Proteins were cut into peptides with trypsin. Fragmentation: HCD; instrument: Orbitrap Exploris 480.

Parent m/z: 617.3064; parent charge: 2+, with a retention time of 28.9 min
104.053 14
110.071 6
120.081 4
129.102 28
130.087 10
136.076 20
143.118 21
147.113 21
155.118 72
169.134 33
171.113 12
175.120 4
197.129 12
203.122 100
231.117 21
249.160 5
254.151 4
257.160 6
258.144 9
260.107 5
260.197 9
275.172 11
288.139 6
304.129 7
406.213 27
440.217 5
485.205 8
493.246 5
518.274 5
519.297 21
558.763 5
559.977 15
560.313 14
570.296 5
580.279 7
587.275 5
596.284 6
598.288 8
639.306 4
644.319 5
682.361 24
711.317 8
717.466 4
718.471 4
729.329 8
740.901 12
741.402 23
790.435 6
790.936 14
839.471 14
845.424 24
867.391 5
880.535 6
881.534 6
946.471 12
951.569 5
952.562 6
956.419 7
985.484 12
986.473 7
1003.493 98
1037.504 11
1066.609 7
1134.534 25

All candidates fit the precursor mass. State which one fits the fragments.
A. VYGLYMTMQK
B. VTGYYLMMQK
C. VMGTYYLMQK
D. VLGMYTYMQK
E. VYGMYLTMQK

C - VMGTYYLMQK. In terms of matched b and y ions, the counts are 4 for A, 5 for B, 11 for C, 4 for D and 4 for E.

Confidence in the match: very high, 99%
Peak assignments: 147.113 (y1), 275.172 (y2), 406.213 (y3), 519.297 (y4), 682.361 (y5), 845.424 (y6), 946.471 (y7), 1003.493 (y8), 1134.534 (y9), 231.117 (b2), 288.139 (b3), 129.102 (y1-H2O), 130.087 (y1-NH3), 257.160 (y2-H2O), 258.144 (y2-NH3), 985.484 (y8-H2O), 986.473 (y8-NH3), 493.246 (y8-H2O(2+)), 558.763 (y9-H2O(2+)), 203.122 (a2), 260.107 (MQ internal), 440.217 (YYL internal), 485.205 (GTYY internal), 104.053 (imm. M), 136.076 (imm. Y)